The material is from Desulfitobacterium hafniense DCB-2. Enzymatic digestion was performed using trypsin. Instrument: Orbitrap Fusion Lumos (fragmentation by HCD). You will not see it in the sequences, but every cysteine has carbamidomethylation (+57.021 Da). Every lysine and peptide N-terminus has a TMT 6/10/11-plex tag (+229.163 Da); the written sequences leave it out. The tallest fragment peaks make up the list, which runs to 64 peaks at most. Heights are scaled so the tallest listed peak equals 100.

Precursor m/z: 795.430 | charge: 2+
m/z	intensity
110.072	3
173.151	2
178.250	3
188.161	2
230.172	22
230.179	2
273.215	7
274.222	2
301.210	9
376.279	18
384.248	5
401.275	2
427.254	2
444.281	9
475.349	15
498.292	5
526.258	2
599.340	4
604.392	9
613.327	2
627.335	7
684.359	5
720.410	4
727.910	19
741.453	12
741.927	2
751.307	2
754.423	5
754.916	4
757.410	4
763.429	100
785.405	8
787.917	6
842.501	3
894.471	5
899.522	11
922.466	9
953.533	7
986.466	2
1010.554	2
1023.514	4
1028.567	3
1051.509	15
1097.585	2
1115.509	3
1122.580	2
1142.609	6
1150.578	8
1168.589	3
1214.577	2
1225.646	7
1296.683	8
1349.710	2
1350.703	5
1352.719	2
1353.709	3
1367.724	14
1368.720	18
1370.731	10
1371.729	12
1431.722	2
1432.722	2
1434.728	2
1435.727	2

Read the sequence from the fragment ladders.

With a charge of 2+, the precursor at m/z 795.430 amounts to 1588.845 Da as a neutral molecule.

Reading from the C-terminal end, the y series starts at water plus a proton (19.018):
y1 376.279: +357.261 = K(+229.16)
y2 475.349: +99.070 = V
y3 604.392: +129.043 = E
y4 741.453: +137.061 = H
y5 842.501: +101.048 = T
y6 899.522: +57.021 = G
y7 1028.567: +129.045 = E
y8 1142.609: +114.042 = N
The whole peptide (MH+) lies 447.24 above the last y ion, matching a gap, perhaps A + M(+15.99), or M + S, after taking off the terminal +229.16

b series read N-terminus first; origin at a proton (1.007):
b1 301.210: +300.203 = A with the terminal +229.16
b(n) 986.466: +685.256 = a stretch that the mass alone does not identify
b(n) 1115.509: +129.043 = E
b(n) 1214.577: +99.068 = V
Gap between the last b ion and the whole peptide (MH+, less water): 357.27 = K(+229.16)

Given the precursor mass, the b ion at 301.210 and the y ion at 1142.609 break bonds that are 147.04 apart: M(+15.99)

Peptide match AM(ox)NEGTHEVK; calc. mass 1588.828 Da.

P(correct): 99%
Ion assignments:
m/z 110.072: imm(H)
m/z 230.172: cleaved tag
m/z 273.215: a_1
m/z 301.210: b_1
m/z 376.279: y_1
m/z 384.248: b_2-CH4SO
m/z 475.349: y_2
m/z 498.292: b_3-CH4SO
m/z 604.392: y_3
m/z 627.335: b_4-CH4SO
m/z 684.359: b_5-CH4SO
m/z 741.453: y_4
m/z 763.429: prec-CH4SO++
m/z 785.405: b_6-CH4SO
m/z 842.501: y_5
m/z 899.522: y_6
m/z 922.466: b_7-CH4SO
m/z 986.466: b_7
m/z 1010.554: y_7-H2O
m/z 1028.567: y_7
m/z 1051.509: b_8-CH4SO
m/z 1115.509: b_8
m/z 1142.609: y_8
m/z 1150.578: b_9-CH4SO
m/z 1214.577: b_9
m/z 1225.646: y_9-CH4SO